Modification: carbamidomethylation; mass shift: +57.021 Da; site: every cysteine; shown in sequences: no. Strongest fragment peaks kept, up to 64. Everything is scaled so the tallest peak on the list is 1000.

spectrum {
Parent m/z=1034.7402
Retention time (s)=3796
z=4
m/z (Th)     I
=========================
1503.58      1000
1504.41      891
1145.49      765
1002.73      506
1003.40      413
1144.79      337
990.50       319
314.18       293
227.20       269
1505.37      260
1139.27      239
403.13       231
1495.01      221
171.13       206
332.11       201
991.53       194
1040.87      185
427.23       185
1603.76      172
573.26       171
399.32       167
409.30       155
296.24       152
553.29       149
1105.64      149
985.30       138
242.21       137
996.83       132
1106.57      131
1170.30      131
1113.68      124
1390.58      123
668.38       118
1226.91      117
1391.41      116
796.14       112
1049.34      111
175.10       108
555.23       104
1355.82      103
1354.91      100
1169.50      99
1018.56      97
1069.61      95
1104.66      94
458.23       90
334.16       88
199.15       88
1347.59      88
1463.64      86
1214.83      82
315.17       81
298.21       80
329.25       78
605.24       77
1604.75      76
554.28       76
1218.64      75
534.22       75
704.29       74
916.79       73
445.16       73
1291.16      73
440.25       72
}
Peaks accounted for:
175.10: y1+
553.29: y4+
668.38: y5+
990.50: y8+
1218.64: y10+
1347.59: y11+
796.14: y13++
916.79: y16++
1113.68: y19++
1170.30: y20++
1390.58: y24++
1503.58: y26++
1002.73: y26+++
1603.76: y28++
1069.61: y28+++
171.13: b2+
242.21: b3+
329.25: b4+
458.23: b5+
573.26: b6+
704.29: b7+
1104.66: y19-H2O++
440.25: b5-H2O+
555.23: b6-H2O+
1144.79: y30+++ or b21-NH3++
1226.91: y21++ or y32+++
991.53: y8+ M+1
Peptide call: AVASEDMPESLPEAEQLLQQ(+0.98)HAGIKDEIDGHQDSYQR, probability 25%; alternatively AVASEDMPESLPEAEQLLQQHAGIKDEIDGHQ(+0.98)DSYQR, probability 20%; alternatively AVASEDMPESLPEAEQLLQ(+0.98)QHAGIKDEIDGHQDSYQR, probability 15%; alternatively AVASEDMPESLPEAEQLLQQHAGIKDEIDGHQDSYQR isolated at M+1, probability 10%; alternatively anything else, probability 30%
Neutral mass: 4134.932 Da

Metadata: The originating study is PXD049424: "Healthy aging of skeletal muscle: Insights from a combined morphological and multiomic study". In terms of species, the sample is from Homo sapiens. Experimental condition: material: skeletal muscle biopsy; clinical group: healthy (no neuromuscular disorder); extract: whole tissue protein lysate, tryptic digest. Digestion enzyme: trypsin. MS/MS on Orbitrap Fusion Lumos, fragmentation by HCD. Expect fragment mass errors of up to 0.5 m/z.